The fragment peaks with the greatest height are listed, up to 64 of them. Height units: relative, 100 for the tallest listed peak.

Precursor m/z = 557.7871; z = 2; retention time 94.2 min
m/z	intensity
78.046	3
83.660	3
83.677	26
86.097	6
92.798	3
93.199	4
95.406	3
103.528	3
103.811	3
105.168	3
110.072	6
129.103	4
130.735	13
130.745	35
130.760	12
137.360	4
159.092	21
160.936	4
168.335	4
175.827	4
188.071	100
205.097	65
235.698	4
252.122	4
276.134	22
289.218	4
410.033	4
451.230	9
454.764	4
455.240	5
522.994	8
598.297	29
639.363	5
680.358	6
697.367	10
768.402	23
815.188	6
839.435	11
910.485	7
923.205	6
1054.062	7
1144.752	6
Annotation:
86.097,immonium L/I
110.072,immonium H
159.092,immonium W
205.097,y1
276.134,y2
451.230,b4
455.240,internal HFVA
598.297,b5
697.367,b6
768.402,b7
839.435,b8
910.485,b9
Sequence: EALHFVAAAW
Reliability: 0.98
Mods: none
Chemical formula: C54H75N13O13
Bonds covered: 6 of 9
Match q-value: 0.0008
Source protein: Major centromere autoantigen B (CENPB, P07199)
Residues: 363-372
Residues whose order the peaks leave open: E1-H4

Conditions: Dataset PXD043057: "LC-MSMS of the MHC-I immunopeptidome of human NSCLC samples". The biological material was derived from Homo sapiens. Sample details: material: lung tumor tissue; clinical group: non-small cell lung carcinoma; extract: MHC class I immunoprecipitation (W6/32), eluted peptides. Digestion enzyme: none used. Tandem mass spectra were obtained on orbitrap.